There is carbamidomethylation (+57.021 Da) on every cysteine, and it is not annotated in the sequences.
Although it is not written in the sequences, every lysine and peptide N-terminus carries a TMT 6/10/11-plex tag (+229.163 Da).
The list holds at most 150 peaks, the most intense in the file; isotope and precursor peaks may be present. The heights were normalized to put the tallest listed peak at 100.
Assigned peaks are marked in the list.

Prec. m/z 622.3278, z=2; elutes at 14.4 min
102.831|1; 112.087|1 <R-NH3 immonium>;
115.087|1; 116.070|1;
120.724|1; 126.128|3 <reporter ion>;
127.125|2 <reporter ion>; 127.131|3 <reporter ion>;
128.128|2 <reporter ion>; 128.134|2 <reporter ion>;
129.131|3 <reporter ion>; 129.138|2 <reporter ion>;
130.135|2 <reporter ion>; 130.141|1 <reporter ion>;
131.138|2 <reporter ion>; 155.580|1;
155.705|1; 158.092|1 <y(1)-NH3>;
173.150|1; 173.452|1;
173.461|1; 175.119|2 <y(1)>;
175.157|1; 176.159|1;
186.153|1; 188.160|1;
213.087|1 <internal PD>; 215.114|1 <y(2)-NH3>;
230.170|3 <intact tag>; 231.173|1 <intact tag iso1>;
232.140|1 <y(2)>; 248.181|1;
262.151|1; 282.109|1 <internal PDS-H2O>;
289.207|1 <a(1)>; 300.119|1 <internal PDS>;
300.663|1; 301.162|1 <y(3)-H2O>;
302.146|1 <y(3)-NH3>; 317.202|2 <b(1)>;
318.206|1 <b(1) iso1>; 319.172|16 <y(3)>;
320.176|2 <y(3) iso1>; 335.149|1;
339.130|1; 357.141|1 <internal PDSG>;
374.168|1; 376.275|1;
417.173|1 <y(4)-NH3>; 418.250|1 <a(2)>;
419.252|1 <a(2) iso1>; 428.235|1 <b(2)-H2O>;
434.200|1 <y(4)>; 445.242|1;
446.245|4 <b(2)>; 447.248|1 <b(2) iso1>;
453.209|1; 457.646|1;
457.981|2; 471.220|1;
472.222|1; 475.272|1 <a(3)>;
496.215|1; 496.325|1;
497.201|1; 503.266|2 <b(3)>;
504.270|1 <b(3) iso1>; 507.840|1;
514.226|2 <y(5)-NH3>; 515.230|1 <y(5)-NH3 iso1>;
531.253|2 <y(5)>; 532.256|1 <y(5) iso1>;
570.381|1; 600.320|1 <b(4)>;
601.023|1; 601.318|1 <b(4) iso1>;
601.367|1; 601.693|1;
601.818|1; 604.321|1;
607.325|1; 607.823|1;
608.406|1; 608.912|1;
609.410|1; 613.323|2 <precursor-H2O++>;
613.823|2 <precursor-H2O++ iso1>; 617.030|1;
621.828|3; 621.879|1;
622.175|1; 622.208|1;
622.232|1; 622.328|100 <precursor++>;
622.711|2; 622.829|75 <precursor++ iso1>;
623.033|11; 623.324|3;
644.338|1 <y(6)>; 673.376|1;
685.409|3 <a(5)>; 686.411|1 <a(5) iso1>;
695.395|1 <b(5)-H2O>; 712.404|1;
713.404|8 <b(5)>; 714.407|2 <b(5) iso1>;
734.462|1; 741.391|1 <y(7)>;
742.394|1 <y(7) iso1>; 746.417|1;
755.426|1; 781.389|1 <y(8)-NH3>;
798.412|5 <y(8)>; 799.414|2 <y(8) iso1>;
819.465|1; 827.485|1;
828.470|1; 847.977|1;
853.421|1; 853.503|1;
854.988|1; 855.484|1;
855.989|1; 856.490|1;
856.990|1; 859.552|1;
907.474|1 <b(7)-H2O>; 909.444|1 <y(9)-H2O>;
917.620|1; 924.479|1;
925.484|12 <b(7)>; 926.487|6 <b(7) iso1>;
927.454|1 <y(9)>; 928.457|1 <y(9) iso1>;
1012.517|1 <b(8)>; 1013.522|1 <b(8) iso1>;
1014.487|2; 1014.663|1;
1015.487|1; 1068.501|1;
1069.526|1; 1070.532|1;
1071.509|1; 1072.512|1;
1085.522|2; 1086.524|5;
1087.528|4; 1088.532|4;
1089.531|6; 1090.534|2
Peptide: SEGPLPDSGR
Est. probability: 0.99
Formula: C49[13C]4H87N14[15N]O19
Error: +0.3 ppm
Share of listed intensity explained: 80%
Backbone bonds with an ion: 9 of 9
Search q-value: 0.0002
Species: Homo sapiens
Precursor neutral mass: 1242.641 Da

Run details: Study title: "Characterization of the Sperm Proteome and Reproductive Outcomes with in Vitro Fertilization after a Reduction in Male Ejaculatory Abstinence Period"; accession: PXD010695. The material is from Homo sapiens. Experimental condition: material: sperm from semen; clinical group: normal. Proteins were subjected to digestion with trypsin. Spectra were recorded on Orbitrap Fusion using HCD fragmentation.